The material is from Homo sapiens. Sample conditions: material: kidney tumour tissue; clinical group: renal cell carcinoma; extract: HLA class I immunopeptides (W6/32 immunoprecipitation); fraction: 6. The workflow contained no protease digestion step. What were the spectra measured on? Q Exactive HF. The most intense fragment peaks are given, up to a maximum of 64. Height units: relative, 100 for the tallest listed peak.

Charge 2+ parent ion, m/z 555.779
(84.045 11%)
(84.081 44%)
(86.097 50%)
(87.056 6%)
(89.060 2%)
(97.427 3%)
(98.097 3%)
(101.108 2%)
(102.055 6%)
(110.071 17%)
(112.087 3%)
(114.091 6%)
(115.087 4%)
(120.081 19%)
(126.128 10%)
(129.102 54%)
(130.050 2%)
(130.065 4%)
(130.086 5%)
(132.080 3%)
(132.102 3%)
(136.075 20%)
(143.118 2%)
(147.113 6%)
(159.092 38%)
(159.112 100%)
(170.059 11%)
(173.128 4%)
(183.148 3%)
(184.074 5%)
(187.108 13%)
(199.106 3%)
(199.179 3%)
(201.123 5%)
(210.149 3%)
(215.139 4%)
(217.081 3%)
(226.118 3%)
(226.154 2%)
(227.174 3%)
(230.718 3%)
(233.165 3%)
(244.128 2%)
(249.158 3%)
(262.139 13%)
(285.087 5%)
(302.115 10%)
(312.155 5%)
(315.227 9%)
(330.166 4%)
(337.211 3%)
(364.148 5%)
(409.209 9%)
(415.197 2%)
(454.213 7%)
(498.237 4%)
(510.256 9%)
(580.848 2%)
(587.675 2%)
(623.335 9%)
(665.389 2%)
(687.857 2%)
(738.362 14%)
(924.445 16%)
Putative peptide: SVWDLTFDK, probability 99%
PTMs: none; Calculated mass: 1109.5393 Da; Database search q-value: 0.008; Protein's organism: Homo sapiens
Ion assignments:
84.081,immonium K-NH3
86.097,immonium L/I
101.108,immonium K
120.081,immonium F
129.102,y1-H2O
130.086,y1-NH3
147.113,y1
159.092,immonium W
159.112,a2
187.108,b2
215.139,internal LT
244.128,y2-H2O
262.139,y2
302.115,internal WD
312.155,internal DLT-H2O
330.166,internal DLT
364.148,internal TFD
409.209,y3
415.197,internal WDL
454.213,y7-NH3^2
510.256,y4
623.335,y5
738.362,y6
924.445,y7